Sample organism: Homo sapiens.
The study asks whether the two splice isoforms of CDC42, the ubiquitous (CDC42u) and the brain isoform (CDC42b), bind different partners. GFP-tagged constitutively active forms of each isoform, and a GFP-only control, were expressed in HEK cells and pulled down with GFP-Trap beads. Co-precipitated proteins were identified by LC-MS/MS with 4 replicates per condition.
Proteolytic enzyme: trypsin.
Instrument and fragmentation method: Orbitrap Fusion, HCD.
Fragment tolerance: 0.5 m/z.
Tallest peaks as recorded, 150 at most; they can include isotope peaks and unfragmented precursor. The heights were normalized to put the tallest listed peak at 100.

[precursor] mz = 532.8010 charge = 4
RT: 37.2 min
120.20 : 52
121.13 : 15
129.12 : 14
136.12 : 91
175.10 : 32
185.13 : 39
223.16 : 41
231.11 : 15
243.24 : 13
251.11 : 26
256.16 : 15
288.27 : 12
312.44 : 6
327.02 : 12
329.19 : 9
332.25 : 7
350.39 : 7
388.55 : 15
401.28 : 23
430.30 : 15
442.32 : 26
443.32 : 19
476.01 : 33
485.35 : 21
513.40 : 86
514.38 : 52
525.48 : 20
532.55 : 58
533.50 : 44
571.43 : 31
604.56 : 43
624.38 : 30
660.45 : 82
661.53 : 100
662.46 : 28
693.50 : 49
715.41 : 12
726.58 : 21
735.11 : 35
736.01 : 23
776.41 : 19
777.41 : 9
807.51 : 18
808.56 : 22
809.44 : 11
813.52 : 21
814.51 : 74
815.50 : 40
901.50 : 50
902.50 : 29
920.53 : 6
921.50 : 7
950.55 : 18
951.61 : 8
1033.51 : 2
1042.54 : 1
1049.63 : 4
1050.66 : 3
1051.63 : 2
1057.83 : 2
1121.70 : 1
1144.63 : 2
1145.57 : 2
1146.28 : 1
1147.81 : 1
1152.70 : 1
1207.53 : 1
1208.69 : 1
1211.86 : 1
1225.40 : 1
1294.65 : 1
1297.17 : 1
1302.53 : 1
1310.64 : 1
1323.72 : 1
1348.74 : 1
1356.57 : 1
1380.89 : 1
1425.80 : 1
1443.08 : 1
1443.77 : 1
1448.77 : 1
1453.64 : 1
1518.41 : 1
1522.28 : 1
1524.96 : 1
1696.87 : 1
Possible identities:
#1 RATLAFFNSAVHNKPSLVR, 0.99
Modifications: none
Elemental formula: C96H154N30O25
Calculated mass: 2127.1701 Da
Precursor mass error: +2.2 ppm
Backbone bonds with an ion: 12 of 18
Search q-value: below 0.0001
Neutral mass: 2127.175 Da
Residues whose order the peaks leave open: R1-T3, S9-A10, P15-V18
Ion assignments: 120.20 imm. F; 129.12 a1; 175.10 y1; 256.16 y2-H2O; 329.19 b3; 350.39 y6^2; 442.32 b4; 476.01 y8^2; 485.35 a5; 513.40 b5; 525.48 y9^2; 571.43 y5; 604.56 y11^2; 660.45 b6; 661.53 y12^2; 715.41 b13^2; 735.11 y13^2; 807.51 b7; 808.56 y14^2; 813.52 y7; 921.50 b8; 950.55 y8; 1049.63 y9; 1050.66 y9 13C